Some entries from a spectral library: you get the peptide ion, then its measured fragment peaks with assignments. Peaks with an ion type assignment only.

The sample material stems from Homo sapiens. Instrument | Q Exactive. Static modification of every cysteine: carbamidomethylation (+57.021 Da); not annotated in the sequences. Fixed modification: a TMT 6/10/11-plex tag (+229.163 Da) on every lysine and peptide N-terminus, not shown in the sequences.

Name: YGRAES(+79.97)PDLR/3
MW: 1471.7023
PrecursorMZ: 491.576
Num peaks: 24
102.056 2 imm(E)
112.088 5 imm(R-NH3)
158.093 5 y1-NH3
175.120 19 y1
213.088 2 int PD
230.171 4 cleaved tag
270.193 2 y2-H2O
271.177 6 y2-NH3
288.204 100 y2
303.683 2 b3²⁺
386.205 1 y3-NH3
393.236 2 b1
403.231 1 y3
403.723 5 b5²⁺
438.235 13 b6-H3PO4²⁺
450.256 2 b2
458.919 5 parent-H3PO4³⁺
500.285 10 y4
544.275 20 b8-H3PO4²⁺
569.310 3 y5-H3PO4
589.335 5 b3-NH3
593.267 2 b8²⁺
660.370 4 b4-NH3
698.351 2 y6-H3PO4
Confidence in the match: confident